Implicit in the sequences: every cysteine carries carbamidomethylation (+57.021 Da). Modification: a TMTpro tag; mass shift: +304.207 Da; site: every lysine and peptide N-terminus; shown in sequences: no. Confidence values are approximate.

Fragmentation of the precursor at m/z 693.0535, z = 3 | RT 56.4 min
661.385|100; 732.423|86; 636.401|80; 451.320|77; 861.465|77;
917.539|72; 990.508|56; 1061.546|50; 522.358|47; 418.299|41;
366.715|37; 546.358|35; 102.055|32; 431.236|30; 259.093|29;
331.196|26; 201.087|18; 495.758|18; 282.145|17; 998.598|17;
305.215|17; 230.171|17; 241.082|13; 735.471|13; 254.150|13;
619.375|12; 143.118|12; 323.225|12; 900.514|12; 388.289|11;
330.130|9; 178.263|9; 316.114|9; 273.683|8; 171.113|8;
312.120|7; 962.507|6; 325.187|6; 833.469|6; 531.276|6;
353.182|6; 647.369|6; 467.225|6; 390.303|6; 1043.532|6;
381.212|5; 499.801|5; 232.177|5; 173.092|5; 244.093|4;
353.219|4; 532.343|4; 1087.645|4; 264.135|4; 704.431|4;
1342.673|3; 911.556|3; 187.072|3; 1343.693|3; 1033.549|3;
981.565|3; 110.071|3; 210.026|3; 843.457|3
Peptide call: LQDAEEAVE[Dehydrated]AVNAK (prob. 90%)
Modifications: dehydration on E9 | Monoisotopic mass: 2076.1348 Da | Bonds covered: 12 of 13 | Observed mass: 2076.139 Da | Order taken from the database: E9-A10
Identified fragments:
451.320 y1
522.358 y2
636.401 y3
735.471 y4
917.539 y6
1087.645 y8
418.299 b1
546.358 b2
661.385 b3
732.423 b4
861.465 b5
990.508 b6
1061.546 b7
1342.673 b10
619.375 y3-NH3
900.514 y6-NH3
998.598 y7-H2O
499.801 y7-H2O++
843.457 b5-H2O
1043.532 b7-H2O
390.303 a1
704.431 a4
833.469 a5
962.507 a6
1033.549 a7
143.118 internal AV-CO
171.113 internal AV
173.092 internal AE-CO
187.072 internal DA
201.087 internal AE
241.082 internal EE-H2O
244.093 internal QD
259.093 internal EE
264.135 internal AVE[Dehydrated]-H2O
282.145 internal AVE[Dehydrated]
312.120 internal AEE-H2O
316.114 internal DAE
330.130 internal AEE
353.182 internal AVE[Dehydrated]A
381.212 internal VE[Dehydrated]AV
102.055 immonium E
305.215 tag ion

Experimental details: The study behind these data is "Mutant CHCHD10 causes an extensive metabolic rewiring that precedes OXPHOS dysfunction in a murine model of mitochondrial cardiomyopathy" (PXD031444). Sample: Mus musculus. Conditions of this sample: material: heart. Digest: trypsin. Mass spectrometer: Orbitrap Fusion Lumos. Fragmentation method: HCD.